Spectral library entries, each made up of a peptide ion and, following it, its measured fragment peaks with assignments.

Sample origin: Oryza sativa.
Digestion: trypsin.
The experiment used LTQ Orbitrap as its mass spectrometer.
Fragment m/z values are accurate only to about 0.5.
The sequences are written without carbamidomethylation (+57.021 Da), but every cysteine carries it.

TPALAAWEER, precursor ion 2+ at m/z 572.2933
168.99 [1]
175.15 [3] (y1)
199.03 [5] (b2)
206.23 [2]
252.16 [6] (b3-H2O)
270.13 [19] (b3)
282.12 [5]
304.30 [16] (y2)
311.12 [1]
339.30 [1]
353.17 [3]
355.25 [8] (a4)
359.28 [2]
365.35 [6] (b4-H2O)
381.11 [2]
382.43 [2]
383.27 [15] (b4)
424.20 [2]
426.17 [1]
433.33 [13] (y3)
436.26 [18] (b5-H2O)
442.26 [1]
450.73 [1]
454.34 [15] (b5)
473.16 [2]
474.07 [6]
478.36 [2]
497.34 [3] (a6)
498.73 [1]
507.29 [13] (b6-H2O)
522.06 [38] (y9++)
523.02 [10]
525.37 [11] (b6)
532.97 [1]
541.30 [3]
546.21 [1]
554.22 [4]
562.71 [8]
563.31 [10] (parent-H2O++)
564.12 [2]
619.31 [47] (y4)
620.20 [2] (y4 M+1)
665.52 [2]
680.94 [1]
683.29 [2]
690.36 [75] (y5)
691.48 [2] (y5 M+1)
693.42 [5] (b7-H2O)
711.23 [3]
712.45 [1]
733.70 [1]
743.40 [1]
749.19 [2]
751.84 [2]
761.35 [100] (y6)
762.35 [4] (y6 M+1)
785.27 [2]
822.43 [3] (b8-H2O)
840.36 [9] (b8)
874.43 [27] (y7)
945.51 [28] (y8)
946.58 [15] (y8 M+1)
947.62 [7]
951.38 [3] (b9-H2O)
Chance of being right: 0.99

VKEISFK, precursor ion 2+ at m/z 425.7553
129.08 [16] (y1-H2O)
147.09 [2]
162.03 [3]
183.24 [7]
207.14 [6]
208.14 [2]
211.14 [1]
226.36 [1]
228.16 [9] (b2)
235.10 [8]
236.23 [1]
244.27 [1]
286.26 [1]
294.27 [2]
308.09 [3]
330.04 [3]
339.21 [1]
351.61 [3]
354.40 [1]
357.36 [8] (b3)
367.88 [7]
372.40 [3]
373.66 [3]
376.28 [31] (y6++)
376.92 [2]
381.24 [8] (y3)
399.31 [2]
407.06 [2]
408.11 [4]
416.09 [17]
416.96 [19] (parent-H2O++)
470.44 [2] (b4)
477.10 [2]
483.41 [2]
494.35 [14] (y4)
495.38 [1] (y4 M+1)
501.28 [8]
502.47 [3]
557.42 [1]
596.42 [1]
605.31 [8] (y5-H2O)
606.18 [1] (y5-H2O M+1)
614.41 [15]
615.45 [10]
616.54 [2]
623.38 [100] (y5)
624.37 [8] (y5 M+1)
633.23 [1]
701.51 [4]
702.47 [2]
703.62 [1]
704.39 [3] (b6)
720.45 [1]
722.41 [1]
751.38 [8] (y6)
752.44 [2] (y6 M+1)
Chance of being right: 0.99

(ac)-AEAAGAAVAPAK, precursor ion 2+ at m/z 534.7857
166.28 [4]
173.10 [3]
238.16 [4]
250.16 [4]
275.97 [9]
277.06 [3]
278.01 [3]
298.20 [4]
314.00 [10] (b3)
315.19 [55] (y3)
324.23 [3]
334.34 [6]
345.11 [3]
363.30 [3]
370.39 [5]
385.04 [11] (b4)
386.25 [53] (y4)
387.41 [6] (y4 M+1)
401.19 [7]
442.14 [3] (b5)
445.21 [3]
448.16 [3]
457.96 [6]
459.01 [3]
462.76 [4]
463.38 [18]
472.66 [4]
475.34 [10]
476.09 [3]
476.78 [3]
478.22 [9] (y11++)
479.51 [23]
485.28 [11] (y5)
498.17 [4]
499.10 [3]
509.13 [5]
512.80 [14]
516.22 [18]
517.13 [15]
517.85 [10]
524.64 [14]
525.47 [20] (parent-H2O++)
556.35 [6] (y6)
584.08 [14] (b7)
589.17 [5]
591.24 [11]
592.33 [5]
645.34 [3]
664.01 [5]
683.09 [78] (b8)
684.38 [11] (y8)
704.25 [7]
705.29 [4]
708.32 [7]
753.40 [7]
754.04 [100] (b9)
755.30 [3] (y9)
788.30 [4]
789.32 [8]
790.40 [6]
791.47 [17]
792.47 [13]
793.54 [3]
921.54 [4]
Chance of being right: 0.99

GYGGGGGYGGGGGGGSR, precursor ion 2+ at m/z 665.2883
319.13 [4] (y3)
325.06 [4]
364.11 [8] (a5)
376.23 [7] (y4)
382.18 [3]
392.36 [5]
404.22 [4]
421.16 [9] (a6)
431.09 [25] (b6-H2O)
433.25 [14] (y5)
449.14 [8] (b6)
469.36 [6]
488.22 [31] (b7-H2O)
489.36 [4] (b7-H2O M+1)
490.31 [17] (y6)
498.29 [7] (y13++)
506.07 [3]
526.75 [19] (y14++)
546.38 [22] (y15-H2O++)
547.20 [27] (y7)
555.37 [100] (y15++)
556.65 [4]
566.97 [4]
604.33 [44] (y8)
611.09 [6]
611.83 [86]
612.52 [37]
613.49 [5]
624.09 [4]
626.32 [7]
627.41 [3]
633.19 [4]
636.74 [3]
638.65 [4]
641.34 [10]
643.17 [19]
644.20 [26] (y9-NH3)
645.17 [4] (y9-NH3 M+1)
647.79 [48]
651.29 [79] (b8-H2O)
652.27 [10] (b8-H2O M+1)
656.33 [84] (parent-H2O++)
708.21 [23] (b9-H2O)
726.29 [3] (b9)
765.27 [14] (b10-H2O)
783.31 [4] (b10)
822.40 [10] (b11-H2O)
823.62 [3]
824.44 [38] (y10)
825.48 [7] (y10 M+1)
879.40 [8] (b12-H2O)
881.32 [31] (y11)
882.26 [5] (y11 M+1)
936.27 [6]
938.41 [33] (y12)
939.53 [5] (y12 M+1)
993.34 [4] (b14-H2O)
995.39 [17] (y13)
996.24 [5] (y13 M+1)
1052.51 [11] (y14)
1109.47 [17] (y15)
1110.48 [3] (y15 M+1)
1137.45 [3] (b16-H2O)
1155.31 [3]
Chance of being right: 0.99

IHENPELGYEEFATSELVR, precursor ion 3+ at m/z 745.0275
262.20 [6]
274.14 [7] (y2)
304.49 [7]
361.47 [14]
418.15 [6]
486.23 [7]
516.29 [11] (y4)
517.44 [7]
527.32 [7] (b9++)
537.29 [7]
598.98 [7]
601.64 [9]
602.81 [6]
603.49 [8] (y5)
612.20 [7]
630.64 [12]
646.17 [10]
655.49 [12]
656.56 [23] (b11++)
658.81 [6]
668.60 [14]
669.39 [13]
700.26 [17]
700.89 [9] (y12++)
701.77 [14]
704.46 [17] (y6)
705.45 [9] (y6 M+1)
707.13 [12]
717.12 [10]
720.64 [29] (b6)
727.17 [57]
728.51 [11]
729.75 [73] (b12++)
730.92 [11]
733.35 [25]
735.86 [35]
755.58 [25]
756.40 [10]
757.51 [27] (y13++ or y7-H2O)
765.49 [26] (b13++)
775.66 [16] (y7)
800.99 [9]
816.05 [23] (b14++)
816.83 [13]
833.50 [7] (b7)
841.37 [11]
849.99 [42]
859.39 [21] (b15++)
887.53 [11]
890.53 [11] (b8)
893.23 [6]
922.57 [13] (y8)
923.43 [8] (y8 M+1)
971.56 [11] (b17-H2O++)
980.41 [48] (b17++)
1015.62 [10]
1018.50 [7]
1021.03 [9]
1029.89 [100] (b18++)
1036.71 [6]
1063.61 [10]
1102.72 [9]
1182.17 [8]
1198.54 [7]
Chance of being right: 0.99

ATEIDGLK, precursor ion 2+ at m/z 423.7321
126.14 [2]
130.14 [1]
145.08 [3] (a2)
147.06 [2] (y1)
154.11 [2]
155.20 [1]
171.08 [3]
173.00 [12] (b2)
189.10 [11]
199.02 [1]
201.07 [1]
217.05 [29] (y4++)
227.08 [2]
229.02 [2]
246.26 [7]
262.05 [7]
284.10 [6] (b3-H2O)
288.01 [4]
302.04 [2]
317.31 [3] (y3)
337.65 [1]
375.08 [5]
384.10 [1]
388.06 [4]
392.70 [3]
393.44 [2]
401.09 [1]
405.64 [3]
414.70 [100] (parent-H2O++)
415.42 [3]
432.33 [1]
445.71 [1]
446.39 [3]
472.28 [8]
504.12 [1]
530.06 [2]
545.33 [19] (y5)
559.28 [10] (a6)
567.38 [1]
585.29 [19]
586.42 [2]
589.20 [1]
601.14 [6]
617.44 [3]
630.37 [71]
656.40 [2] (y6-H2O)
660.47 [1]
661.19 [3]
674.30 [58] (y6)
700.20 [4] (b7)
775.40 [3] (y7)
Chance of being right: 0.99